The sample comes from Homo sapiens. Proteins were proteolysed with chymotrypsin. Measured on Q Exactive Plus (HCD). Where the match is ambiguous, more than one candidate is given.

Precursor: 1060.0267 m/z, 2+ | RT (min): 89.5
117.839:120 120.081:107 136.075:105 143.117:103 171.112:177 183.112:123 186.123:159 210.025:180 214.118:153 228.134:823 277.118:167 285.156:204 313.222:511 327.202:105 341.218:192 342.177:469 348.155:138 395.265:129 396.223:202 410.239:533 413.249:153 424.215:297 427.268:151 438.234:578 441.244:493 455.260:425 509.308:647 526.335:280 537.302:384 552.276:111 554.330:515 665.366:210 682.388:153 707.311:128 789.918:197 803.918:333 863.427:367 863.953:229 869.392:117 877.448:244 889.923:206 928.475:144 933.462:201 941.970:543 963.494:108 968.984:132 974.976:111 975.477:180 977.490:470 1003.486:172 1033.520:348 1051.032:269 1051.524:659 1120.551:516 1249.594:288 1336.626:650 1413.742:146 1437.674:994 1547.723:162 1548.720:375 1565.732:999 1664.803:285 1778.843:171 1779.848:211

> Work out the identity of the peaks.
- y6, 707.31
- y9, 1033.52
- y10, 1120.55
- y11, 1249.59
- y12, 1336.63
- y13, 1437.67
- y14, 1565.73
- y15, 1664.80
- y16, 1778.84
- y16(2+), 889.92
- y18(2+), 974.98
- y19(2+), 1003.49
- b2, 171.11
- b3, 228.13
- b4, 341.22
- b5, 455.26
- b6, 554.33
- b7, 682.39
- b16(2+), 803.92
- b17(2+), 877.45
- b18(2+), 941.97
- b19(2+), 977.49
- y3-H2O, 348.16
- y14-H2O, 1547.72
- b5-NH3, 438.23
- b6-NH3, 537.30
- b7-NH3, 665.37
- b18-NH3(2+), 933.46
- b19-NH3(2+), 968.98
- a2, 143.12
- a4, 313.22
- a5, 427.27
- a6, 526.34
- precursor-H2O(2+), 1051.03
- precursor-NH3(2+), 1051.52
- internal NV-CO, 186.12
- internal NV, 214.12
- internal FE, 277.12
- internal GLN, 285.16
- internal LNV, 327.20
- internal NVQ, 342.18
- Imm-F, 120.08
- y18(2+) 13C, 975.48
- y16 13C, 1779.85

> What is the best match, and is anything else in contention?
IGGLNVQTSESGLRGHFEAF
Estimated probability: 0.99

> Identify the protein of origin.
Heterogeneous nuclear ribonucleoprotein A0 (HNRNPA0, Q13151), residues 11 to 30.

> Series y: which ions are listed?
y6, y9, y10, y11, y12, y13, y14, y15, y16, y18 and y19.